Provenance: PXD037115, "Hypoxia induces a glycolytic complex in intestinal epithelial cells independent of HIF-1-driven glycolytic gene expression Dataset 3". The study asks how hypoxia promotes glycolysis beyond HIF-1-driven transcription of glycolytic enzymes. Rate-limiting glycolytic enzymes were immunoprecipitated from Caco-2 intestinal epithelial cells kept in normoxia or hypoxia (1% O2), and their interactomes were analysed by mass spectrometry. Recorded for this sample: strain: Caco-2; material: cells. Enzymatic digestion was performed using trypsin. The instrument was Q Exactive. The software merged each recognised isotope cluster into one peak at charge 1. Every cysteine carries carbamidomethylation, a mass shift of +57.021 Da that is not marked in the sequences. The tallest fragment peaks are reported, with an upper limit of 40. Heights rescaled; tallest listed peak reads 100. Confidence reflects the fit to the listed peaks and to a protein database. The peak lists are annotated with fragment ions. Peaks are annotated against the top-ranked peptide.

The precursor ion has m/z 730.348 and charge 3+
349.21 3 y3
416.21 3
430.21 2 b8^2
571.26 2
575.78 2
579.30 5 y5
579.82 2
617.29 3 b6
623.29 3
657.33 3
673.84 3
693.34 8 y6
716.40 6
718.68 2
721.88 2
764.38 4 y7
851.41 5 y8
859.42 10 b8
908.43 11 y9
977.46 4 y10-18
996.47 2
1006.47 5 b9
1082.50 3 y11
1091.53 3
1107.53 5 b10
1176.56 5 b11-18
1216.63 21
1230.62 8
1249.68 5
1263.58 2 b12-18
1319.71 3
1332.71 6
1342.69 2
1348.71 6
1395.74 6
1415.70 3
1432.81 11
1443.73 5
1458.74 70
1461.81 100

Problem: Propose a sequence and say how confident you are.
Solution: TKSENGLEFTSSGSANTETTK
Probability: 0.99

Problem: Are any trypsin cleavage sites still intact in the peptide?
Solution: Number missed: 1, directly after K2.

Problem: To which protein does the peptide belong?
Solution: Non-selective voltage-gated ion channel VDAC1 (VDAC1, P21796), residues 33 to 53.

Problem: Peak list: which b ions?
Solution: b6, b8, b9 and b10.

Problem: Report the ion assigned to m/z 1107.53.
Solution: Assignment for m/z 1107.53: b10, i.e. the first 10 residues (TKSENGLEFT), charge 1+.